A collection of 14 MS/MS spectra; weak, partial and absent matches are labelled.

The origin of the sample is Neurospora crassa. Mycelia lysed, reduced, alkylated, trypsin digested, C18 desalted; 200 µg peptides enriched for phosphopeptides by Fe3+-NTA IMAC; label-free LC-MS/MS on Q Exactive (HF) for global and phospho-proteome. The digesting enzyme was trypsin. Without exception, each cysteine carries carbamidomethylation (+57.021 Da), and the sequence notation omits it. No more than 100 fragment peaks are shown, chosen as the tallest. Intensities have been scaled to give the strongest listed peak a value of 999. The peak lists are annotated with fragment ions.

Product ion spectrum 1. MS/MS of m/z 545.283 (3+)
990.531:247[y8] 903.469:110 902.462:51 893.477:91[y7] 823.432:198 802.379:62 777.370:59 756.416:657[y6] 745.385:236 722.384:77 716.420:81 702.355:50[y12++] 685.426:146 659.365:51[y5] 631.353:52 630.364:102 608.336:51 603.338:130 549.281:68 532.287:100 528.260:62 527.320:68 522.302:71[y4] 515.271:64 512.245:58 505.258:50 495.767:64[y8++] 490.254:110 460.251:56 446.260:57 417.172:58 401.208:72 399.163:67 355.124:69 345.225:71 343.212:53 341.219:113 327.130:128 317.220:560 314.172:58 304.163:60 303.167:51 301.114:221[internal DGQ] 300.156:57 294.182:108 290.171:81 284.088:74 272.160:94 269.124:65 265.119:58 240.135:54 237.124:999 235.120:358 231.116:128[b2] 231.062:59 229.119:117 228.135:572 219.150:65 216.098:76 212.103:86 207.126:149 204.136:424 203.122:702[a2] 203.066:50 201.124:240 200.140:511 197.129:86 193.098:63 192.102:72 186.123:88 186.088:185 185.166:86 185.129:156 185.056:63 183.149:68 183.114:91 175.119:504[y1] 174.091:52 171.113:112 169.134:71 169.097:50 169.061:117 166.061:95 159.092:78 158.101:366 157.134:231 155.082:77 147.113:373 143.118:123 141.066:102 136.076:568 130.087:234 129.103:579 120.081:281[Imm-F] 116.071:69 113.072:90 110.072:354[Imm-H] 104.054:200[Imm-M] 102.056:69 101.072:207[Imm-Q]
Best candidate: MVIDGQPHPHSFLR
Est. probability: 99%
Not ruled out: none

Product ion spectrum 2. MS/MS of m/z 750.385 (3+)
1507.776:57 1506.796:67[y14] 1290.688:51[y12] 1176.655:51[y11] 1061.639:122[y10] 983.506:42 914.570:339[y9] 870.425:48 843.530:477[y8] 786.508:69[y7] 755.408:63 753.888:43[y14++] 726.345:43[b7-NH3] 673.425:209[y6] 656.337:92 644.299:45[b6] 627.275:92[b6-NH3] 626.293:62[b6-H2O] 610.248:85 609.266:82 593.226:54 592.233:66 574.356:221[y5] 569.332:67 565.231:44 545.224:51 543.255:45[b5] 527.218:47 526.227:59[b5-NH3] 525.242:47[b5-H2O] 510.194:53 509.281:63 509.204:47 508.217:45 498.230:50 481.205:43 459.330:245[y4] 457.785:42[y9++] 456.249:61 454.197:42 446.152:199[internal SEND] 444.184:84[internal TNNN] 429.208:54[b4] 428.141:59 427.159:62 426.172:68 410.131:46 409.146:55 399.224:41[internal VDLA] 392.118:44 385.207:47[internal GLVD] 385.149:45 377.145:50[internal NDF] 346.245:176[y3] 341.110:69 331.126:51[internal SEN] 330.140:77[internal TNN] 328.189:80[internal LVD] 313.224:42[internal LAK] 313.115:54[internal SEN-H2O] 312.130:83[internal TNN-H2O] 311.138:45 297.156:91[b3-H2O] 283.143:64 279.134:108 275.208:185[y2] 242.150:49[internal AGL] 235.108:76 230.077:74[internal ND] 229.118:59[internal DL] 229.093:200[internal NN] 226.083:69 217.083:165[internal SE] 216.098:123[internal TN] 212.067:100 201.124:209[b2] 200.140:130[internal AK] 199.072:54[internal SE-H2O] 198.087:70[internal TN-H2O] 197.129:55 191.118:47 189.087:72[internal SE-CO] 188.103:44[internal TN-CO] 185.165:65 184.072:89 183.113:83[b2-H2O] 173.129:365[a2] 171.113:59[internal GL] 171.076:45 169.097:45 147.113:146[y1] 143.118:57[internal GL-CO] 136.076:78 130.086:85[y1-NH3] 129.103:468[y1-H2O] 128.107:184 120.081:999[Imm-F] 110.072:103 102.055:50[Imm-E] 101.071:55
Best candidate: VTNNNTVSENDFAGLVDLAKK
Est. probability: 99%
Not ruled out: none

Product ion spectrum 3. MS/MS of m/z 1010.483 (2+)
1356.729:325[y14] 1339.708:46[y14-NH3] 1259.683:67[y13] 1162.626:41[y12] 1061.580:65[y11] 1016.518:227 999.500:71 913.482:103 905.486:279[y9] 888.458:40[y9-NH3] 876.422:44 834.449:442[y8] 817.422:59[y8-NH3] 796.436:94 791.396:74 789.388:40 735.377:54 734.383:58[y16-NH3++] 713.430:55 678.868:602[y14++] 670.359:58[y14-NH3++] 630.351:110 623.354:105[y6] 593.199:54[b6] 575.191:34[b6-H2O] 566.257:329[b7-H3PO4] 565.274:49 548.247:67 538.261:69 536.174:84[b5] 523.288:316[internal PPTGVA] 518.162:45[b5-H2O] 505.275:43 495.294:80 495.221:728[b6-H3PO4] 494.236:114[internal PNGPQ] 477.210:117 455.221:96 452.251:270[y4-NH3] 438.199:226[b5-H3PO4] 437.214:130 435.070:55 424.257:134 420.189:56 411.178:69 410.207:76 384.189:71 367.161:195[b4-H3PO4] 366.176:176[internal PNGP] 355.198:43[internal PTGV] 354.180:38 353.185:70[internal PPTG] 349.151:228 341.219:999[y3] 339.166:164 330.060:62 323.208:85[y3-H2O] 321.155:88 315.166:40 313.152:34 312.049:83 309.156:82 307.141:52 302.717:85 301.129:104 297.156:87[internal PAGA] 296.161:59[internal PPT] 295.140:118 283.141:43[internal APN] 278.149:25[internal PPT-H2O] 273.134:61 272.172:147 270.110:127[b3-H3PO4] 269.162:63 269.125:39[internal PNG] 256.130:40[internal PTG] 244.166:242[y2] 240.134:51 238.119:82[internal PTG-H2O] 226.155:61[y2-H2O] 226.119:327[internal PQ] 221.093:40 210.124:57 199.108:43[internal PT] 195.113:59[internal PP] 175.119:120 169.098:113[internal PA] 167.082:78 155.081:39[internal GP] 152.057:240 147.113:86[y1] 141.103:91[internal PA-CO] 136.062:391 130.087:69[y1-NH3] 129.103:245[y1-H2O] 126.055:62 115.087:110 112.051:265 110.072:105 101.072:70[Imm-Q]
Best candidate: (+42.01)-SAS(+79.97)PAGAPPTGVAPNGPQPPK
Est. probability: 90%
Not ruled out: (+42.01)-S(+79.97)ASPAGAPPTGVAPNGPQPPK (10%)
Localization is not certain.

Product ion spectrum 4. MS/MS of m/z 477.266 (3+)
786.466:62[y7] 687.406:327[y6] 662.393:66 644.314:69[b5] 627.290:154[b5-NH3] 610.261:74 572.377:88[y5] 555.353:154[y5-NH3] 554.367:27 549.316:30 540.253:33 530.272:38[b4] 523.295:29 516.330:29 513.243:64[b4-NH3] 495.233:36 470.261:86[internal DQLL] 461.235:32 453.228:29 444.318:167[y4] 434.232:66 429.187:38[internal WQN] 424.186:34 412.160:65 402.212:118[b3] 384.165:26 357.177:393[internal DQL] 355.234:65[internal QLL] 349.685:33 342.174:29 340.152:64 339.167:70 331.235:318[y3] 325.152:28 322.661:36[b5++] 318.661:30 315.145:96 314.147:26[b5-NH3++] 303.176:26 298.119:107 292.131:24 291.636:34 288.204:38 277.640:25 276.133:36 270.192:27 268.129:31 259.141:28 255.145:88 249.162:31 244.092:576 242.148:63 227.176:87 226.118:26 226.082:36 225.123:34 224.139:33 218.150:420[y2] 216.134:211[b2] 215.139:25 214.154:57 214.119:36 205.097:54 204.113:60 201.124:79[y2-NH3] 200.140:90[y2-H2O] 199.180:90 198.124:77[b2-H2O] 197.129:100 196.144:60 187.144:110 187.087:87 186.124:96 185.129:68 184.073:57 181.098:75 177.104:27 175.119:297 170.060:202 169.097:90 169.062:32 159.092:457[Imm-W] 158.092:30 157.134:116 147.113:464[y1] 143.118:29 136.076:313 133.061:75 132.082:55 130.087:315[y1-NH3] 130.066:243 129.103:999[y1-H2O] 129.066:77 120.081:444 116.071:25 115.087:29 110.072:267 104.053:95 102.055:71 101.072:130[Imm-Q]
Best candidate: SKWQNVDQLLAK
Est. probability: 99%
Not ruled out: none

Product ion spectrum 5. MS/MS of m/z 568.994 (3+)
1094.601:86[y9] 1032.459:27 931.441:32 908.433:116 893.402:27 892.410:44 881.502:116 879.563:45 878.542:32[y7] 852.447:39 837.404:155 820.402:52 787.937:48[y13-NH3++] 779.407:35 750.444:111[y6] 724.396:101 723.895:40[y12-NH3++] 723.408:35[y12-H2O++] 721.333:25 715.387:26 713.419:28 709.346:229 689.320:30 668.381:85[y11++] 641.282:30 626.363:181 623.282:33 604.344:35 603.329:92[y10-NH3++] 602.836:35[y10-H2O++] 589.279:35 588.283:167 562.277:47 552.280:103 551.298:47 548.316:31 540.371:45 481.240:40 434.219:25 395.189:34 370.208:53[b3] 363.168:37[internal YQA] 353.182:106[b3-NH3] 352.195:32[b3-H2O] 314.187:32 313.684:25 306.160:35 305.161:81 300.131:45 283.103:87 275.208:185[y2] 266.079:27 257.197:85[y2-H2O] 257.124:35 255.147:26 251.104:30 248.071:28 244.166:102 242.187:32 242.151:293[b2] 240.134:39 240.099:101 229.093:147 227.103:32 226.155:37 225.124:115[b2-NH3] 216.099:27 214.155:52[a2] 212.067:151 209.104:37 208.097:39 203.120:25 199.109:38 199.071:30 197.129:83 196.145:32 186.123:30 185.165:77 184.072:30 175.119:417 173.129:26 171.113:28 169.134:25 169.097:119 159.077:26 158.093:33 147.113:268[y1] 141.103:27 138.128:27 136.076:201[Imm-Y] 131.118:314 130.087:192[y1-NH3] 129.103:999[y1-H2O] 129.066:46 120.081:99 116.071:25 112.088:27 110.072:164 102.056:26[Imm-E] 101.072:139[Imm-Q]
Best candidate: LQQLQSEKYQAIKK
Est. probability: 99%
Not ruled out: none

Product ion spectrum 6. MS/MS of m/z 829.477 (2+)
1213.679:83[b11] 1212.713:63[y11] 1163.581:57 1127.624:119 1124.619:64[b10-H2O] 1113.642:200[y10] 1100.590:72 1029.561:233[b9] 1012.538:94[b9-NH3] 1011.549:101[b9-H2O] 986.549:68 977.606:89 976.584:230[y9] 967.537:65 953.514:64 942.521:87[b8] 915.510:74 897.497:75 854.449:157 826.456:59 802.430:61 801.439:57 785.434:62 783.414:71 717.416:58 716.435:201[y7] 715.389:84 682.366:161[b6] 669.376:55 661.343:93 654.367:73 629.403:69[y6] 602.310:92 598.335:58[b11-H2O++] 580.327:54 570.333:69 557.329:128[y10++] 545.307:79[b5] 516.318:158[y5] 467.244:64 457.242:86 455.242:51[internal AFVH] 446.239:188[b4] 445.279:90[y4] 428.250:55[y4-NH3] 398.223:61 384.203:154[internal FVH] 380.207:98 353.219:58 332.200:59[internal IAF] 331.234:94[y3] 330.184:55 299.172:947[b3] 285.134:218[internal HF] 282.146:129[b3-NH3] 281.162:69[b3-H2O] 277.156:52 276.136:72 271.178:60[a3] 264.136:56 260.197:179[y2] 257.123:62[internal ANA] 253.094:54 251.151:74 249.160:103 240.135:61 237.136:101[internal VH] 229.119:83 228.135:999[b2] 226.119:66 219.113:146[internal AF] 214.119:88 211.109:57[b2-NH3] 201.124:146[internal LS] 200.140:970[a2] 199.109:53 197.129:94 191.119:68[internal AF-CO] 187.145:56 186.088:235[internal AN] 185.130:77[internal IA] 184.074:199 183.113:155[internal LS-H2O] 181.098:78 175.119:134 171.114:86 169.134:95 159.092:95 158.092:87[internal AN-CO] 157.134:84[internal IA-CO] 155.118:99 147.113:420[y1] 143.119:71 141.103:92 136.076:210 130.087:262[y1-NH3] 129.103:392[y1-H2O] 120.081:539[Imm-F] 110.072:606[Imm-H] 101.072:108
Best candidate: NIAFVHFLSIANAIK
Est. probability: 99%
Not ruled out: none

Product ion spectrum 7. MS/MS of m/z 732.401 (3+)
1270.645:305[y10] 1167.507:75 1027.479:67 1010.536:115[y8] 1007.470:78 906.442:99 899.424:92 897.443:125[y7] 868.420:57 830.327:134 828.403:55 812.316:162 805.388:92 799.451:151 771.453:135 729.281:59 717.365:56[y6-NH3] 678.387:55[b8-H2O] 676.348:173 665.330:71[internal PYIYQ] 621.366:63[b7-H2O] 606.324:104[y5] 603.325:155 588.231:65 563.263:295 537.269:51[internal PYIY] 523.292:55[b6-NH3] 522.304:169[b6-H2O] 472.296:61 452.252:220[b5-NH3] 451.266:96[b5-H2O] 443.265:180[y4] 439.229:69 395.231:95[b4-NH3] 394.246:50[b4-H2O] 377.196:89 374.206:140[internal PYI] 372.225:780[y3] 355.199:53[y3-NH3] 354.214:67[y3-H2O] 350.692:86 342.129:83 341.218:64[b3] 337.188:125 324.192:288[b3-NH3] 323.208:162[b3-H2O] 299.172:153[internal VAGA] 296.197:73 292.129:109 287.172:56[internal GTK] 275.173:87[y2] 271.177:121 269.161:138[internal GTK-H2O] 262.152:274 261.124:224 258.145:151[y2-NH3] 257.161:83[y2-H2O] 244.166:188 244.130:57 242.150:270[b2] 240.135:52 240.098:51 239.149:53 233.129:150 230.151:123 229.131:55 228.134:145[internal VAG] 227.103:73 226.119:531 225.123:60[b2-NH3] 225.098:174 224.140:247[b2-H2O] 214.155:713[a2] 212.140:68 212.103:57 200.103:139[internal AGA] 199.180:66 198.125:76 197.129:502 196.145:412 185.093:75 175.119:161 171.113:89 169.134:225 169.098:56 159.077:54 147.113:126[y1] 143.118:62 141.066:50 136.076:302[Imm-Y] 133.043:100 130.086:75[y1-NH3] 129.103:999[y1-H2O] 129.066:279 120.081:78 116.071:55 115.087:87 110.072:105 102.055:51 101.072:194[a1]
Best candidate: QIVAGAVGTKPYIYQYAPQK
Est. probability: 99%
Not ruled out: none

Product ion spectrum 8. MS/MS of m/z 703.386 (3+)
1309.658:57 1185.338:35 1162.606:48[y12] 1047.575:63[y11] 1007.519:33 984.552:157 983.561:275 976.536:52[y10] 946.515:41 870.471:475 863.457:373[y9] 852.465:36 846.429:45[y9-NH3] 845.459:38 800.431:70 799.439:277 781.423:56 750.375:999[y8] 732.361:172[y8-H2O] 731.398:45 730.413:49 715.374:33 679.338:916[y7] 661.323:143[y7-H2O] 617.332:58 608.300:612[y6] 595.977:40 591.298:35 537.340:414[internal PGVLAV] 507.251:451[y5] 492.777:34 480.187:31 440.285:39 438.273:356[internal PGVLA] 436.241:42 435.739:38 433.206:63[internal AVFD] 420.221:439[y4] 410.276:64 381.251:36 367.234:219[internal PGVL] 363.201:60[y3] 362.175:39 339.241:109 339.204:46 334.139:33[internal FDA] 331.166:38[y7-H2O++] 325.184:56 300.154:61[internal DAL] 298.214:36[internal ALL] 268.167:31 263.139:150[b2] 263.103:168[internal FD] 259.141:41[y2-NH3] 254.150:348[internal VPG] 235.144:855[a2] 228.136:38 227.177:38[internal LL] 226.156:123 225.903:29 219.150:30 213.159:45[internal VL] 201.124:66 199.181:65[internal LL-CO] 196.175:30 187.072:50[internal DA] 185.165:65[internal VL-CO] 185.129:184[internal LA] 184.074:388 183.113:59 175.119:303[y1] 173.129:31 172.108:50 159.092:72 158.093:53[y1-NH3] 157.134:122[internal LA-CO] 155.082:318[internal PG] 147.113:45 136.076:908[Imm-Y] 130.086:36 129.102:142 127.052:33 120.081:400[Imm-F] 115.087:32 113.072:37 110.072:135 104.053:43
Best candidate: YVPGVLAVFDALLAATSGSTR
Est. probability: 99%
Not ruled out: none

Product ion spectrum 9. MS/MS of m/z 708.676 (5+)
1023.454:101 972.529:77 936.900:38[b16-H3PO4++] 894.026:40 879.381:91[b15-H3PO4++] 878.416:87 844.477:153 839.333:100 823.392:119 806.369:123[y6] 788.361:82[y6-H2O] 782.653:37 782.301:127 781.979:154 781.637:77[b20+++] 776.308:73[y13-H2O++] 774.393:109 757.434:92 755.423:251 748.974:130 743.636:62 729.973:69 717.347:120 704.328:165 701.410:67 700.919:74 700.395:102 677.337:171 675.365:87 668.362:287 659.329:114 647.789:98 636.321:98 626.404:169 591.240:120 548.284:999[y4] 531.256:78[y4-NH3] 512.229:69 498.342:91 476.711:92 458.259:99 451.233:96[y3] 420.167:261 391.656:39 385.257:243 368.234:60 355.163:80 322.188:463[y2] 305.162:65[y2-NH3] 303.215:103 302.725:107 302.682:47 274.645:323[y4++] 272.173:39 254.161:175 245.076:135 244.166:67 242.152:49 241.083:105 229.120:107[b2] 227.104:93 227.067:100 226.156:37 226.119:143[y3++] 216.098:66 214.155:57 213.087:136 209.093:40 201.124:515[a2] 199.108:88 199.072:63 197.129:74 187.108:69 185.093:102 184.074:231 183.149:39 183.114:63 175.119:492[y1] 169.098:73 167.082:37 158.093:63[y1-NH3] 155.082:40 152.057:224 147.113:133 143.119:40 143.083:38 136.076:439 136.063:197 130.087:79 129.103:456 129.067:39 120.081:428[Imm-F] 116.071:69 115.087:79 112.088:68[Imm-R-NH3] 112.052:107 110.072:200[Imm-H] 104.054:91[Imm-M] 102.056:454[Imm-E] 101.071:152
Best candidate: DLNS(+79.97)DREDDVADRHHDEADGM(+15.99)EDEEPEFR
Est. probability: 90%
Not ruled out: none

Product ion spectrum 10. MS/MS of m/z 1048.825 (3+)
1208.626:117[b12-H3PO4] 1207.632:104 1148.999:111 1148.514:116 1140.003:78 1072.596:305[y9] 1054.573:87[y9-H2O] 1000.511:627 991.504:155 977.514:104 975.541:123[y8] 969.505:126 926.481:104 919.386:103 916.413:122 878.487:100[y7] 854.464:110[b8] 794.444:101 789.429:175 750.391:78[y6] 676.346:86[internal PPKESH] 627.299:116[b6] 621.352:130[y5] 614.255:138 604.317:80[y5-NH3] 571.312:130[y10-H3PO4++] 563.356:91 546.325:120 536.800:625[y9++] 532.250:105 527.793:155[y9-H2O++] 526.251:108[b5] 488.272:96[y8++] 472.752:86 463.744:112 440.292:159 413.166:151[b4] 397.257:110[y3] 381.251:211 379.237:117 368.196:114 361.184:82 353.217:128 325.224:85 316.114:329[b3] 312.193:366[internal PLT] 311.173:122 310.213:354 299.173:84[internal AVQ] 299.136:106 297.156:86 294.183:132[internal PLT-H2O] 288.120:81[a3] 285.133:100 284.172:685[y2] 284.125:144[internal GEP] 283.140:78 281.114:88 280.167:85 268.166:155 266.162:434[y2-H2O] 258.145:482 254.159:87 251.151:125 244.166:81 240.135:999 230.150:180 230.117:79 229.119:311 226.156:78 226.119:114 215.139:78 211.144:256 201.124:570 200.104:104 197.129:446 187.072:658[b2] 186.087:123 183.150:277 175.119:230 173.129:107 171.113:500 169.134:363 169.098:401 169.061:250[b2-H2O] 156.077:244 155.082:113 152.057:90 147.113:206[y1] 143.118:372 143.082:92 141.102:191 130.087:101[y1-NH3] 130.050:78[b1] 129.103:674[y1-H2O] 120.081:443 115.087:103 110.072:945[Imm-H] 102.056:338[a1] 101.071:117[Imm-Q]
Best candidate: (+42.01)-SGEPLTKVDS(+79.97)AVQGLEATS(+79.97)PPKESHIHK
Est. probability: 70%
Not ruled out: (+42.01)-SGEPLTKVDSAVQGLEAT(+79.97)S(+79.97)PPKESHIHK (25%)
Localization is not certain.

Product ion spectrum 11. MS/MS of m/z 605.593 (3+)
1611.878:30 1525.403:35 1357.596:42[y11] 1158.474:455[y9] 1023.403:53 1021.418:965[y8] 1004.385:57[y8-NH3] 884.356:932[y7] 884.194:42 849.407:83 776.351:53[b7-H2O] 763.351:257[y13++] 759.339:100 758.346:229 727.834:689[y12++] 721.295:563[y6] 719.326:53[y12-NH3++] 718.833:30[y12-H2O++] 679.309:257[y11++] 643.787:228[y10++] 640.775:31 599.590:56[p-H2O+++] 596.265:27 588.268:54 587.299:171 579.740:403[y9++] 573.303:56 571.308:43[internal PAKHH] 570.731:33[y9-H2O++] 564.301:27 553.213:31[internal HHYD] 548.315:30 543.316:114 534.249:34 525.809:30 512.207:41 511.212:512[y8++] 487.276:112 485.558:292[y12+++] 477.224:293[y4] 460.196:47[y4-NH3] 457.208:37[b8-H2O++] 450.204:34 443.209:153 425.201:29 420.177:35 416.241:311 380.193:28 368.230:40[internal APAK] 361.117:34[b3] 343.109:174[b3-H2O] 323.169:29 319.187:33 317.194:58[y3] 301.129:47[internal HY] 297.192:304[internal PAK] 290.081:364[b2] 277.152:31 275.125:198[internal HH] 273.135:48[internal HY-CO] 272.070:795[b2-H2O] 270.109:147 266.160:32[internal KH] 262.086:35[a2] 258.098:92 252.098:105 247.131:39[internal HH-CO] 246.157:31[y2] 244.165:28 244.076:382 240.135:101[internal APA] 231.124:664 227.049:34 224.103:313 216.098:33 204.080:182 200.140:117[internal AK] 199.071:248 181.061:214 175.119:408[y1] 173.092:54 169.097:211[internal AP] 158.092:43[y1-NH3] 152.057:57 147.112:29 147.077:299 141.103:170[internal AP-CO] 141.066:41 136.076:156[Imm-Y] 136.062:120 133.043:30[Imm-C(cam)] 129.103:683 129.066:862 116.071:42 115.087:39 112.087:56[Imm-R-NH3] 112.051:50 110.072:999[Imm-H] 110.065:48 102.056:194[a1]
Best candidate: ECAPAKHHYDECAAR
Est. probability: 99%
Not ruled out: none

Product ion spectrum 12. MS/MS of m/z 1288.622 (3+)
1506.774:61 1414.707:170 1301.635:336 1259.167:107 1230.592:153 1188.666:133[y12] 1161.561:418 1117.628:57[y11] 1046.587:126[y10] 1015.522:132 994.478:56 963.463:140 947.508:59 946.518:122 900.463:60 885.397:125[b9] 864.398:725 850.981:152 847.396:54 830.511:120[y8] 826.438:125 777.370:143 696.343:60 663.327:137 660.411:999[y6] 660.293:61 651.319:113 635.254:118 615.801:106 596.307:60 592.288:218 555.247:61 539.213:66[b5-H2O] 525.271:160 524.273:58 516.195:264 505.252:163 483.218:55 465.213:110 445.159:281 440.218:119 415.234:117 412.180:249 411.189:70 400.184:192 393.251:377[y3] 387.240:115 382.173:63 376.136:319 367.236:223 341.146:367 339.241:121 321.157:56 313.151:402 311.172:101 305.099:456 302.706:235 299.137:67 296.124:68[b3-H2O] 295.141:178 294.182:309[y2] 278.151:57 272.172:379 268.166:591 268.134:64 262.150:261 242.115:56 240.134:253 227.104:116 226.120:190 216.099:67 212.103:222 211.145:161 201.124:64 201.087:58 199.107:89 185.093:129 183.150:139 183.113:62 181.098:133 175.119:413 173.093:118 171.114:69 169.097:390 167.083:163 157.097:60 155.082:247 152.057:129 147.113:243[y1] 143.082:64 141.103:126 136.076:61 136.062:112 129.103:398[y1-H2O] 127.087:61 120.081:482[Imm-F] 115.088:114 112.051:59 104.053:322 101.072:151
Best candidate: SEPNEALSGIADEVT(+79.97)PPLTTGESGATAAATDAVPAVVFK
Est. probability: 40%
Not ruled out: SEPNEALS(+79.97)GIADEVTPPLTTGESGATAAATDAVPAVVFK (5%); none of these (55%)
Localization is not certain.

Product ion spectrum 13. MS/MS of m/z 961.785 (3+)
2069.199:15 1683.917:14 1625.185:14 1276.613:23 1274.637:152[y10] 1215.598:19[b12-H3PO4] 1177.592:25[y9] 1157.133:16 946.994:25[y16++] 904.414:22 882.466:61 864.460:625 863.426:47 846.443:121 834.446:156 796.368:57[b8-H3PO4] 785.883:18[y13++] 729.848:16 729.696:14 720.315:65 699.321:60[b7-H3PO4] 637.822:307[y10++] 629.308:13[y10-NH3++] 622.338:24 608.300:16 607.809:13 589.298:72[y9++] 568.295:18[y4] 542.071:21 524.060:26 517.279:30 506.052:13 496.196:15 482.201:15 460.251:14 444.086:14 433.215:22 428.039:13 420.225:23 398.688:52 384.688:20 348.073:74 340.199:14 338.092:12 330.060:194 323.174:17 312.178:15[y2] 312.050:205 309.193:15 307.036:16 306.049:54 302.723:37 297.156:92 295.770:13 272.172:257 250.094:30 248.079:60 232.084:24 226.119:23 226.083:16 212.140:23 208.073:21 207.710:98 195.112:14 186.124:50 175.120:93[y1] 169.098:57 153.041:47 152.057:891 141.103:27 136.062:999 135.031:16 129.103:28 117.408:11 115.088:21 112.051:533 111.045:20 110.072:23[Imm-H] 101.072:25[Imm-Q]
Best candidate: LPSANM(+15.99)S(+79.97)PPPPQPAQPPQQQQQQHR
Est. probability: 80%
Not ruled out: LPS(+79.97)ANM(+15.99)SPPPPQPAQPPQQQQQQHR (10%)
Localization is not certain.

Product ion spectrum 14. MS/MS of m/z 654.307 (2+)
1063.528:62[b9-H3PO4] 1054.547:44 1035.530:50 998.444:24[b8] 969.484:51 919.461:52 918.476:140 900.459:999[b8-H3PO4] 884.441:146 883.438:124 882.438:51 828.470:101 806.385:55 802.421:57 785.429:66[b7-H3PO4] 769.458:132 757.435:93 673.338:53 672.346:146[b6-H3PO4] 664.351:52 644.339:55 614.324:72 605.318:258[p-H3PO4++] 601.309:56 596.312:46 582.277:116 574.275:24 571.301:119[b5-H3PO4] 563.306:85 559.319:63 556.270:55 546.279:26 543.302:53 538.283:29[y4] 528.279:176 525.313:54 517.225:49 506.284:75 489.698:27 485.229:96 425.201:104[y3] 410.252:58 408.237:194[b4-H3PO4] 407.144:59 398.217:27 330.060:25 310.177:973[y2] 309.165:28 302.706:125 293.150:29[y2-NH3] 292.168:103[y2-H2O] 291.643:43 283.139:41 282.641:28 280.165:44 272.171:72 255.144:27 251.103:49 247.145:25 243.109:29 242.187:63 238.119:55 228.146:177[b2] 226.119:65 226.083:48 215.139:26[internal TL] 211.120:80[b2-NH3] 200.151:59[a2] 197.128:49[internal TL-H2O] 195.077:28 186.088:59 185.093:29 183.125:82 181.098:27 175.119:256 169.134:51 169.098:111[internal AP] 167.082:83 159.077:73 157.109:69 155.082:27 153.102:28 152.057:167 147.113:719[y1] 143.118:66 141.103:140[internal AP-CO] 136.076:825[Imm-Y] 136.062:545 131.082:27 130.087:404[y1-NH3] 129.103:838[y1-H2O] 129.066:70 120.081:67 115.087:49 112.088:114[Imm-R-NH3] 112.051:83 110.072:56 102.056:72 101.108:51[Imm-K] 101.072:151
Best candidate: RAPT(+79.97)YTLDYK
Est. probability: 85%
Not ruled out: RAPTYT(+79.97)LDYK (15%)
Localization is not certain.